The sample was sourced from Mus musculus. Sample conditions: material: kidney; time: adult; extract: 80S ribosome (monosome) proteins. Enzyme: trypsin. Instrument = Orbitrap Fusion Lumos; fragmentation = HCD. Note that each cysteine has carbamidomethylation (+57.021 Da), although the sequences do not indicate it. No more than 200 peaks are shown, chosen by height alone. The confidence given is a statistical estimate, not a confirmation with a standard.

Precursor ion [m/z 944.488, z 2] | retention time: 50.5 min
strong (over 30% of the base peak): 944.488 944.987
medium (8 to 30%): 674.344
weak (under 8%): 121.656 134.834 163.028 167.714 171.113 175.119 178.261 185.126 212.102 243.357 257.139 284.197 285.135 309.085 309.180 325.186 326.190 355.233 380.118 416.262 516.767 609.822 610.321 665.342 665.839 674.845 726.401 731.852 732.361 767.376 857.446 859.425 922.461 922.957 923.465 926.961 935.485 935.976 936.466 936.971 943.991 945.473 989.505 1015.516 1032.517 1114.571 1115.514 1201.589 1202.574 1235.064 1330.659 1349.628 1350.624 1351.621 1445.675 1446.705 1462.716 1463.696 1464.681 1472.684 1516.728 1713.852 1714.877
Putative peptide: GILAADESVGTMGNRLQR
Confidence: almost certain, 99%
Could also be: -
Mods: none | Monoisotopic mass: 1886.9632 Da | Bond coverage: 10 of 17 | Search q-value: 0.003 | From protein: Fructose-bisphosphate aldolase B (Aldob, Q91Y97) | Protein positions: 29-46 | Taxon: Mus musculus | Precursor neutral mass: 1886.961 Da | Order taken from the database: G1-I2, S8-V9, G10-G13, N14-R15, L16-Q17
Peaks accounted for: 175.12 y_1, 416.26 y_3, 516.77 y_9(2+), 609.82 y_11(2+), 674.34 y_12(2+), 1462.72 y_13, 731.85 y_13(2+), 767.38 y_14(2+), 859.43 y_16(2+), 171.11 b_2, 284.20 b_3, 355.23 b_4, 1202.57 b_13, 1713.85 b_17, 726.40 y_6-NH3, 1015.52 y_9-NH3, 1114.57 y_10-NH3, 1330.66 y_12-NH3, 665.34 y_12-H2O(2+), 1445.68 y_13-NH3, 1516.73 y_14-NH3, 935.49 p-H2O(2+), 944.49 p(2+), 610.32 y_11(2+) M+1, 665.84 y_12-H2O(2+) M+1, 674.85 y_12(2+) M+1, 944.99 p(2+) M+1